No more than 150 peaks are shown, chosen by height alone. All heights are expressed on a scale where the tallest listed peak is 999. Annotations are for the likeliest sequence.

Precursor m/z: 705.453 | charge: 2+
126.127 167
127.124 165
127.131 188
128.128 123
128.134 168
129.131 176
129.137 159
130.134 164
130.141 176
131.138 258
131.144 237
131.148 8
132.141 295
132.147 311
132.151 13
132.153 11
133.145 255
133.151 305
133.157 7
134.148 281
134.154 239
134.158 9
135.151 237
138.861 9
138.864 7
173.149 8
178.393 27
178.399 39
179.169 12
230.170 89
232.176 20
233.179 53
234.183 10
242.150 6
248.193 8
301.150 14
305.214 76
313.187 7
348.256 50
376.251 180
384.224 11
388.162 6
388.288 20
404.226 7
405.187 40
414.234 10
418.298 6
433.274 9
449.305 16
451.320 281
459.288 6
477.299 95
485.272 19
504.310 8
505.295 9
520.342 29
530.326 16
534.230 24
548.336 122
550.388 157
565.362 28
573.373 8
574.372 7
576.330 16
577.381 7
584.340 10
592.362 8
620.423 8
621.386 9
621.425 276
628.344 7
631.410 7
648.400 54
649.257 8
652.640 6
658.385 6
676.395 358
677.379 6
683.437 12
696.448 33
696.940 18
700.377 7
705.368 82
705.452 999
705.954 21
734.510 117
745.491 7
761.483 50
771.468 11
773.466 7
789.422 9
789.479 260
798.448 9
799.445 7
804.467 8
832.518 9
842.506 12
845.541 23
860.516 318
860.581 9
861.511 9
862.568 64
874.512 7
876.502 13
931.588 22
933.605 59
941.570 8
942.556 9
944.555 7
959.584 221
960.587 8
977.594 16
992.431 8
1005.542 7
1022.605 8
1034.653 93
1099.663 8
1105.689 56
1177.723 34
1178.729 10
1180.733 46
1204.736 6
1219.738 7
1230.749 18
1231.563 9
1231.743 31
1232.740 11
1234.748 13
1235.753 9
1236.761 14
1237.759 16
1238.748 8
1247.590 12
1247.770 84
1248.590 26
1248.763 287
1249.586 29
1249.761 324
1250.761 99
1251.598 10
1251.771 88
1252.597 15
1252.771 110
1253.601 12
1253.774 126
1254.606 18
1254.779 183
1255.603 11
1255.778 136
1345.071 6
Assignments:
451.320 y1+
550.388 y2+
621.425 y3+
734.510 y4+
862.568 y5+
933.605 y6+
1034.653 y7+
376.251 b1+
477.299 b2+
548.336 b3+
676.395 b4+
789.479 b5+
860.516 b6+
959.584 b7+
845.541 y5-NH3+
459.288 b2-H2O+
530.326 b3-H2O+
658.385 b4-H2O+
771.468 b5-H2O+
842.506 b6-H2O+
941.570 b7-H2O+
942.556 b7-NH3+
348.256 a1+
449.305 a2+
520.342 a3+
648.400 a4+
761.483 a5+
832.518 a6+
931.588 a7+
696.448 prec-H2O++
696.940 prec-NH3++
705.452 prec++
242.150 internal-QI
301.150 internal-TAQ
313.187 internal-AQI
384.224 internal-AQIA
414.234 internal-TAQI
305.214 tag ion
126.127 reporter
127.124 reporter
127.131 reporter
128.128 reporter
128.134 reporter
129.131 reporter
129.137 reporter
130.134 reporter
130.141 reporter
131.138 reporter
131.144 reporter
131.148 reporter
132.141 reporter
132.147 reporter
132.151 reporter
132.153 reporter
133.145 reporter
133.151 reporter
133.157 reporter
134.148 reporter
134.154 reporter
134.158 reporter
135.151 reporter
705.954 prec++ iso1
960.587 b7+ iso1
Likeliest peptide: [TMTpro]-ATAQIAVK[TMTpro]
Confidence: 0.99
Formula: C51[13C]14H114N12[15N]4O17 | Explained intensity: 75% | Bonds covered: 7 of 7 | Organism: Saccharomyces cerevisiae | Observed mass: 1408.891 Da | Order not fixed by the main ion series: none

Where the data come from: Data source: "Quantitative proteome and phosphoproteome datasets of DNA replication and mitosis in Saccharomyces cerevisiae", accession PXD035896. The sample is from Saccharomyces cerevisiae. Protease used: trypsin. These are HCD spectra.